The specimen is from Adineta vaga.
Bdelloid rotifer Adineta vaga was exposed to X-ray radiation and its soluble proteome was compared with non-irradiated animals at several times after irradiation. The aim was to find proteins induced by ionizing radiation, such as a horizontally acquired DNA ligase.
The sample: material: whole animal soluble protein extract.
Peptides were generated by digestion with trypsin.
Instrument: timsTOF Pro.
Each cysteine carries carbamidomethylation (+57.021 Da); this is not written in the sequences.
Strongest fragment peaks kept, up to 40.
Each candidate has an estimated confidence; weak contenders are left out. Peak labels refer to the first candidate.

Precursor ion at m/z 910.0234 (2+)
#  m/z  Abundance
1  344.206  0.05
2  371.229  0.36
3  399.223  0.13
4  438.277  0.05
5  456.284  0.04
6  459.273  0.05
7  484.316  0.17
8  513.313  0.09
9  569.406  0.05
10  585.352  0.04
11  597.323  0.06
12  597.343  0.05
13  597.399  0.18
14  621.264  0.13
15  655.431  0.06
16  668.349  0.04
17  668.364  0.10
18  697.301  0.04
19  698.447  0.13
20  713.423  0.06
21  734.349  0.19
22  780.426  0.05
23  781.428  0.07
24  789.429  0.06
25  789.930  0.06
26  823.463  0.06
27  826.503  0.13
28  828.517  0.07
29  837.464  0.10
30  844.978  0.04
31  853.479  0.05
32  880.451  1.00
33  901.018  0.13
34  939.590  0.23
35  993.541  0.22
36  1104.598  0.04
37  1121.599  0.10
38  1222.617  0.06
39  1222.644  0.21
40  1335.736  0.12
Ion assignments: y5 = 597.343 | y8 = 880.451 | y9 = 993.541 | y10 = 1121.599 | y11 = 1222.644 | y12 = 1335.736 | y14 2+ = 789.429 | y15 2+ = 853.479 | b3 = 371.229 | b4 = 484.316 | b5 = 597.399 | b6 = 698.447 | b7 = 826.503 | b8 = 939.590 | b14 2+ = 780.426 | a5 = 569.406 | prec-H2O 2+ = 901.018 | internal IITQ = 456.284 | internal PDAAEH = 621.264 | y14 2+ isotope = 789.930
Proposed peptides: {"LKEIITQIPDAAEHIK": "almost certain, 99%"}
Modified residues: none
Formula: C82H139N21O25
Precursor mass error: +3.9 ppm
Bonds covered: 10 of 15
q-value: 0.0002
Precursor neutral mass: 1818.032 Da
Specificity: one end was not made by the enzyme